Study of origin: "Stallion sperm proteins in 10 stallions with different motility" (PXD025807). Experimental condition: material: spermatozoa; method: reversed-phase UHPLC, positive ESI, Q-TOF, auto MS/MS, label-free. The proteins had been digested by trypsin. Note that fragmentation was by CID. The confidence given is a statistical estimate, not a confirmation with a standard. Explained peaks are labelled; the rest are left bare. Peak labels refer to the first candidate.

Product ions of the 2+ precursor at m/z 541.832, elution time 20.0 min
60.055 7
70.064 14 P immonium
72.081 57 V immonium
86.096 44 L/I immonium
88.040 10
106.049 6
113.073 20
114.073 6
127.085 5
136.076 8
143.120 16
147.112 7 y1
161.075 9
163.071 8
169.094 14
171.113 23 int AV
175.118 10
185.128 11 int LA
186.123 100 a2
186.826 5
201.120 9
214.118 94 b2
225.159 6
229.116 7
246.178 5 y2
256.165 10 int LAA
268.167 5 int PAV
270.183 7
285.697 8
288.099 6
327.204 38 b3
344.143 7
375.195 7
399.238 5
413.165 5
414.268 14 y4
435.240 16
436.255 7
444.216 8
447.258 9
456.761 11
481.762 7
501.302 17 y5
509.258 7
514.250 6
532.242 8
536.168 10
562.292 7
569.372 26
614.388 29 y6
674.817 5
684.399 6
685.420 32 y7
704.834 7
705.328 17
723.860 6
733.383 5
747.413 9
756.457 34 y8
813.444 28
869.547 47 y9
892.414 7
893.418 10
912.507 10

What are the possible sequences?
NVLAAISPAVK (prob. 0.99)

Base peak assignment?
For m/z 186.123, the assignment is a2: the first 2 residues (NV), charge 1+, minus CO.

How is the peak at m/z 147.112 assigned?
m/z 147.112 is assigned as y1, that is, the last residue (K), charge 1+.

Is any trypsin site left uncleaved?
No missed cleavages.